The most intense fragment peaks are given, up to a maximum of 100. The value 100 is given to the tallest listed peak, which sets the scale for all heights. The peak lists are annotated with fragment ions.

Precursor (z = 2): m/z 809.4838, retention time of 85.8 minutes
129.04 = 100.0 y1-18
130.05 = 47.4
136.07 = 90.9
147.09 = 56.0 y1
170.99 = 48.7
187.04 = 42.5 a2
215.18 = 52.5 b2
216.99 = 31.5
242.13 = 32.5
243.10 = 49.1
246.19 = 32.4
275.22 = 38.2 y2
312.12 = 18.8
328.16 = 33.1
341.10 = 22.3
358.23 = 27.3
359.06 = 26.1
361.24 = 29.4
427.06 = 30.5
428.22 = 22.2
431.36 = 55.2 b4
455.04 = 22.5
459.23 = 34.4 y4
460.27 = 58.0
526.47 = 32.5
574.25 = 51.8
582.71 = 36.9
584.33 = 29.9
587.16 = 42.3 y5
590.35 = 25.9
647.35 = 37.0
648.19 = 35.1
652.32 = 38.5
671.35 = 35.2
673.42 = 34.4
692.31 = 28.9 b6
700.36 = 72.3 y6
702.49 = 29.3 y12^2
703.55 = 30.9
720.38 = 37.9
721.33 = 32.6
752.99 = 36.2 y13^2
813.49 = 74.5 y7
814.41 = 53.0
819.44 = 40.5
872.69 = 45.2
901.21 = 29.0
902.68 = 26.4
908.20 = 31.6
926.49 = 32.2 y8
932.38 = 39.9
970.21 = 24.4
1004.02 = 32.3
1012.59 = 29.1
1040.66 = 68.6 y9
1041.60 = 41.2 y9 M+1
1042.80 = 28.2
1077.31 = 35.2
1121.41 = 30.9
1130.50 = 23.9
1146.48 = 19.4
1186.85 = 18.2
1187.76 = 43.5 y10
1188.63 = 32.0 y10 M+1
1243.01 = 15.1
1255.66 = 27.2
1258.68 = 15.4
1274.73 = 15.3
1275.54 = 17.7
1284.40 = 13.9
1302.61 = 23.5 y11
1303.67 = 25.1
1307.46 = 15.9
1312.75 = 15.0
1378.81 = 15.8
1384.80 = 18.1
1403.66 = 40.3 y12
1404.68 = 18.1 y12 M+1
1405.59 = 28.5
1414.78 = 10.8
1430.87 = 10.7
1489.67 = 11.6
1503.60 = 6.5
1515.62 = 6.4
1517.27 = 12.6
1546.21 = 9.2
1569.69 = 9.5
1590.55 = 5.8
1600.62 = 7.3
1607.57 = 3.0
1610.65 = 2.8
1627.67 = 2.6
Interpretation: LTTDFNIILQALKK [confident, 99%]
PTMs: none | Molecular formula: C75H128N18O21 | Calculated mass: 1616.9501 Da | Precursor error: +1.8 ppm | Bonds covered: 12 of 13 | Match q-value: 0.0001 | Observed mass: 1616.953 Da | Order not shown by the fragments: A11-L12

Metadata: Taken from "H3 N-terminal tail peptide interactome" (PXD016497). The sample under study is from Xenopus laevis. Sample details: material: egg extract; extract: biotinylated H3.3 N-terminal tail peptide pull-down, streptavidin beads. The protease used was trypsin. How were the spectra acquired? On Orbitrap Fusion, using HCD. Expect fragment mass errors of up to 0.5 m/z.